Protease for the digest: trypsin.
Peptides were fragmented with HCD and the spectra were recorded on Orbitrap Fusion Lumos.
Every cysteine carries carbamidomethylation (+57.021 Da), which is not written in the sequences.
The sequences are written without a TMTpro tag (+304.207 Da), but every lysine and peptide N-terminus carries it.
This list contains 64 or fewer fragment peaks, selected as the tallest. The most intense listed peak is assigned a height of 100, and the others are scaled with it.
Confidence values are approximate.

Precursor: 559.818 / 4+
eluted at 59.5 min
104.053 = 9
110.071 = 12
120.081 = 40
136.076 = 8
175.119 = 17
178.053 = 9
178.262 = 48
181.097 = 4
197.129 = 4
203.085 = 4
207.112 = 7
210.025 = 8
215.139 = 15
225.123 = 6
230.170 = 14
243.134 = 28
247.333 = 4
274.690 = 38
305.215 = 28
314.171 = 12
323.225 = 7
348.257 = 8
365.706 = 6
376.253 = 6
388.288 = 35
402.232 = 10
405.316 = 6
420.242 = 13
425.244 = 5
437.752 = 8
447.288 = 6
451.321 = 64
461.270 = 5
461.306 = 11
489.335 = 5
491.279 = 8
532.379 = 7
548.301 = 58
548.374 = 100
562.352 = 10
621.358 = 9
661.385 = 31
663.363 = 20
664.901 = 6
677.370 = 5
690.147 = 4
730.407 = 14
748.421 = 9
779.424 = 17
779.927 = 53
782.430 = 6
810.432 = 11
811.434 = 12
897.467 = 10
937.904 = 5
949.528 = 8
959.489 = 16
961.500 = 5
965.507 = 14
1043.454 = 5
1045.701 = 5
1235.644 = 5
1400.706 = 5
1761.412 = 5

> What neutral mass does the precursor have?
2235.243 Da, from (m/z − 1.00728) × 4.

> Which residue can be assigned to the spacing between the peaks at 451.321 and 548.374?
With a residue mass of 97.053, proline (P) matches the gap of 97.053.

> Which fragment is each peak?
* 451.321 = y1+ +K
* 548.374 = y2+ +P
* 274.690 = y2++
* 420.242 = b1+ +D
* 491.279 = b2+ +A
* 548.301 = b3+ +G
* 661.385 = b4+ +L
* 748.421 = b5+ +S
* 779.424 = b9++
* 779.927 = y8-NH3++
* 730.407 = b5-H2O+
* 663.363 = int. KDD
* 810.432 = int. FKDD
* 104.053 = Imm-M
* 120.081 = Imm-F
* 305.215 = whole tag

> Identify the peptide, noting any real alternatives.
  DAGLSFKDDMPK (99%)